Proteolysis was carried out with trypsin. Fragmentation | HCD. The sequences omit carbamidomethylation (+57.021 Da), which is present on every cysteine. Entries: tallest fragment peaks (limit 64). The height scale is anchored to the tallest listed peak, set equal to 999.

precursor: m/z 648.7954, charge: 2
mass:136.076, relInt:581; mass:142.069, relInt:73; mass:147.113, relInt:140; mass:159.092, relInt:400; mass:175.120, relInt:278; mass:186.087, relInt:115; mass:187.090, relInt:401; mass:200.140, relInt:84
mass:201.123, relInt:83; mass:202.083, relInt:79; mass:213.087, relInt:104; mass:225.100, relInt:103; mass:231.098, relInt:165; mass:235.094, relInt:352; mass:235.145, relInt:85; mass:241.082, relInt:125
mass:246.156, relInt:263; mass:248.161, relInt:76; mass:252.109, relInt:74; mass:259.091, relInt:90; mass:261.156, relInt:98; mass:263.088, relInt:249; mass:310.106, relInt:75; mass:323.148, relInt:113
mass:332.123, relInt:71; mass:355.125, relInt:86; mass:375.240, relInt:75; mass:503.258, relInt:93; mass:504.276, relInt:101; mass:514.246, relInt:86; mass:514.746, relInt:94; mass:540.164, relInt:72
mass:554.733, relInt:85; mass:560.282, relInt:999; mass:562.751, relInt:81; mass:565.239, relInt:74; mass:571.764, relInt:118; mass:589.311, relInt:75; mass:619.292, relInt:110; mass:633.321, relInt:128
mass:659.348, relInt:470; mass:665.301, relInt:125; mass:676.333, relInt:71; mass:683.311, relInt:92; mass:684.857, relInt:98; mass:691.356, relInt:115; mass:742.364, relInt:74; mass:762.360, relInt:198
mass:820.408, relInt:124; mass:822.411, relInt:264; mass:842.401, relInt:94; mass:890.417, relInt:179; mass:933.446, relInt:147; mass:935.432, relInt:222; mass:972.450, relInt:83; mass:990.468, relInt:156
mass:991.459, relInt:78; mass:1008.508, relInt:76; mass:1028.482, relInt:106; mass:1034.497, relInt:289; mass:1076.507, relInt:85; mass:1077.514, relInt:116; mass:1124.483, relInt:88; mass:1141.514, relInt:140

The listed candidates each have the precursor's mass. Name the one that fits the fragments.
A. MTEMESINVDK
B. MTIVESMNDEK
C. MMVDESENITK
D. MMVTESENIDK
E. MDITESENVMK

C, which is MMVDESENITK. The counts of b and y ions that match are 2 for A, 1 for B, 7 for C, 4 for D and 1 for E.

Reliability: 0.99
Fragment assignments: 147.11 -> y1 | 235.09 -> a2 | 248.16 -> y2 | 263.09 -> b2 | 691.36 -> y6 | 820.41 -> y7 | 935.43 -> y8 | 1034.50 -> y9
Probably mixed in: EENSDLLNHQEEEISR, charge 3, m/z 647.97; its peaks: 175.12 -> y1 | 259.09 -> b2 | 504.28 -> y4 | 633.32 -> y5 | 762.36 -> y6 | 890.42 -> y7